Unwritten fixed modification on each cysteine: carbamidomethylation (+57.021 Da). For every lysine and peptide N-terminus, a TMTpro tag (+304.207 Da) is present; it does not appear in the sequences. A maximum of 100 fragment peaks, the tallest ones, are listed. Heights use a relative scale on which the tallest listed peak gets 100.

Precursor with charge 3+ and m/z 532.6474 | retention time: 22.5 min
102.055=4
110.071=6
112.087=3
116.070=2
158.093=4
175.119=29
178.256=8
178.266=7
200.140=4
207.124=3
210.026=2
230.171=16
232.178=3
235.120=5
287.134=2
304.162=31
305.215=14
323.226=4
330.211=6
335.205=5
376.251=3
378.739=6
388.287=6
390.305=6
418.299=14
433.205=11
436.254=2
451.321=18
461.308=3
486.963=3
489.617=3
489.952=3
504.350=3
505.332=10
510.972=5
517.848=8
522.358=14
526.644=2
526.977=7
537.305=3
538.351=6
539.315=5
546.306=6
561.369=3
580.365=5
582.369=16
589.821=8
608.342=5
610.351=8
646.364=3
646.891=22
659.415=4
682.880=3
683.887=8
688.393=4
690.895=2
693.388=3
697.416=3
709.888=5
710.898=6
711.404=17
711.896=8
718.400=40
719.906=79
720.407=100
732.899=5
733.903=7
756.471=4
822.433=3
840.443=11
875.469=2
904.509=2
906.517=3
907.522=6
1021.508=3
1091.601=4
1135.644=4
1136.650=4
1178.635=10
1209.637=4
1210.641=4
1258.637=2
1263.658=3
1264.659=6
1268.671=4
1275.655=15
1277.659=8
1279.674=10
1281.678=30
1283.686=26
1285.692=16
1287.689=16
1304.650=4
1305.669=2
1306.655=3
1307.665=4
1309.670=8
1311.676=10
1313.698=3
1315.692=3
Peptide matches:
1. ISPKEEER, 99%
Elemental formula: C57[13C]14H120N14[15N]4O22
Calculated monoisotopic mass: 1594.9176 Da
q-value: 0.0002
Protein match: Protein phosphatase 1 regulatory subunit 12A (Ppp1r12a, Q9DBR7)
Protein positions: 421-428
Species: Mus musculus
Measured neutral mass: 1594.920 Da
Fragment annotation: 304.162 = y2, 175.119 = y1, 646.891 = b6(2+), 582.369 = b5(2+), 305.215 = cleaved tag, 418.299 = b1, 433.205 = y3, 505.332 = b2, 1178.635 = y7, 589.821 = y7(2+), 517.848 = b4(2+), 526.977 = p-NH3(3+), 390.305 = a1, 546.306 = y6(2+), 158.093 = y1-NH3, 1091.601 = y6, 102.055 = imm E, 112.087 = imm R-NH3, 537.305 = y6-H2O(2+), 526.644 = p-H2O(3+), 287.134 = y2-NH3

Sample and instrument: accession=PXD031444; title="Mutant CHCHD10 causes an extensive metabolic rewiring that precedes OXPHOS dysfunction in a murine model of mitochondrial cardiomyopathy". Taxonomy: Mus musculus. Sample conditions: material: heart. enzyme=trypsin. MS instrument: Orbitrap Fusion Lumos | fragmentation: HCD.